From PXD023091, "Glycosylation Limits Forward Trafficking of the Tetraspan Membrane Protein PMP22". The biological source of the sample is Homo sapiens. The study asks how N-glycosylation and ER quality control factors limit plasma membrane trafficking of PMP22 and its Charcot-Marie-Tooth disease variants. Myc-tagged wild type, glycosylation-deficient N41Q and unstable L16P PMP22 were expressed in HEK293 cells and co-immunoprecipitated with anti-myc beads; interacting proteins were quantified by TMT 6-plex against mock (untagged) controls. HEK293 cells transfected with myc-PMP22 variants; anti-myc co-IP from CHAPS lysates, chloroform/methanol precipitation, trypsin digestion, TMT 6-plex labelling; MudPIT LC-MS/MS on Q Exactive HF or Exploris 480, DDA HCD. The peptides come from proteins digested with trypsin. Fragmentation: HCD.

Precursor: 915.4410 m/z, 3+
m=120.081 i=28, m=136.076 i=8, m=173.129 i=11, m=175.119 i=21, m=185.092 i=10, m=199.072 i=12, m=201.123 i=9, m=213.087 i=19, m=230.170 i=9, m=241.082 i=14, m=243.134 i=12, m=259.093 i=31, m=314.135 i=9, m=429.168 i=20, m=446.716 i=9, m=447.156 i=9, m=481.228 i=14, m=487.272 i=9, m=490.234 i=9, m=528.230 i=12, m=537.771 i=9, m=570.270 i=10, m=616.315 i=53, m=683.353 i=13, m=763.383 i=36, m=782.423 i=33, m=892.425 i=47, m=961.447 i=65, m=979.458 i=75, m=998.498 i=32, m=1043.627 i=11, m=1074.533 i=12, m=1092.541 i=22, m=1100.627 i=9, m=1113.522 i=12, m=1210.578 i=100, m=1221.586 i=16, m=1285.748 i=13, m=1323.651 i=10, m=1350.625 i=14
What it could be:
1) [TMT6plex]-QEEFESIEEALPDTDVLYMTR, probability 99%
Elemental formula: C117[13C]4H187N26[15N]O43S; Error: -3.3 ppm; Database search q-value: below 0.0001; Taxon: Homo sapiens; Order taken from the database: Q1-E2, T14-D15, Y18-T20
Assignments:
  1210.578 y10
  979.458 b6
  961.447 b6-H2O
  616.315 b3
  892.425 b5
  763.383 b4
  782.423 y6
  998.498 y8
  259.093 int EE
  120.081 immonium F
  1092.541 b7
  175.119 y1
  213.087 int PD
  1221.586 b8
  1350.625 b9
  241.082 int EE-H2O
  683.353 y5
  1074.533 b7-H2O
  243.134 int IE
  528.230 int PDTDV
  1113.522 y9
  173.129 int SI-CO
  570.270 y4
  1323.651 y11
  185.092 int PD-CO
  314.135 int PDT
  487.272 b2
  201.123 int SI
  230.170 tag ion
  136.076 immonium Y